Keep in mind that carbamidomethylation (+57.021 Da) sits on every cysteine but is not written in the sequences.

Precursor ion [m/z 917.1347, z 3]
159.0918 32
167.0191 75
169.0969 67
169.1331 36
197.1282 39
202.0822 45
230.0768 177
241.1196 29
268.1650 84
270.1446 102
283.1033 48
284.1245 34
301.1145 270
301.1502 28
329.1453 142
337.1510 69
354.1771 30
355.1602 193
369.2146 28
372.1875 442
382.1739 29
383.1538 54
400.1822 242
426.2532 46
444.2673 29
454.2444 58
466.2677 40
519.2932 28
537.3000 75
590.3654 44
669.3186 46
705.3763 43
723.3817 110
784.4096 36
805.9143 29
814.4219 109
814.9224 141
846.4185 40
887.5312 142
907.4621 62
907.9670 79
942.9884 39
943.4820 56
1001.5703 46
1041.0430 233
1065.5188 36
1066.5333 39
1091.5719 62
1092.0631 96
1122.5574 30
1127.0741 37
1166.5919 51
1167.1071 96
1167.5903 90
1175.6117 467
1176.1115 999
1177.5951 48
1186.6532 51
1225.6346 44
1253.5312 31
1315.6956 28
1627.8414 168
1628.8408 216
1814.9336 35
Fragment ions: W immonium at 159.09; int. VPA at 268.17; int. PAT at 270.14; b3-18 at 283.10; b3 at 301.11; int. N[+0.9840]NV at 329.15; int. VPAT at 369.21; a4 at 372.19; b4-18 at 382.17; b4-17 at 383.15; b4 at 400.18; y8^2+ at 444.27; int. PVAW at 454.24; int. PATPV at 466.27; int. PATPVA at 537.30; y5 at 590.37; b7 at 669.32; y15-17^2+ at 805.91; y15^2+ at 814.42; y15^2+ isotope at 814.92; y8 at 887.53; y16^2+ at 907.46; y16^2+ isotope at 907.97; y17^2+ at 942.99; y17^2+ isotope at 943.48; y9 at 1001.57; y19^2+ at 1041.04; y20^2+ at 1091.57; b11 at 1122.56; y21^2+ at 1127.07; y22-17^2+ at 1167.11; y22^2+ at 1175.61; y22^2+ isotope at 1176.11; y11 at 1186.65; y12 at 1315.70; y15 at 1627.84; y15 isotope at 1628.84
Likeliest peptide: AN[+0.9840]NVPATPVAWPSQEGQNPSLSSIRK
Confidence: moderate
Not ruled out: ANN[+0.9840]VPATPVAWPSQEGQNPSLSSIRK [very weak]
The doubt is over which residue is modified.
Source protein: Carbamoyl-phosphate synthase [ammonia], mitochondrial (CPS1, P31327)
Organism: Homo sapiens

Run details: The sample analysed here came from Homo sapiens. Sample conditions: method: Q Exactive, LC-MS/MS. Ion dissociation was performed by HCD.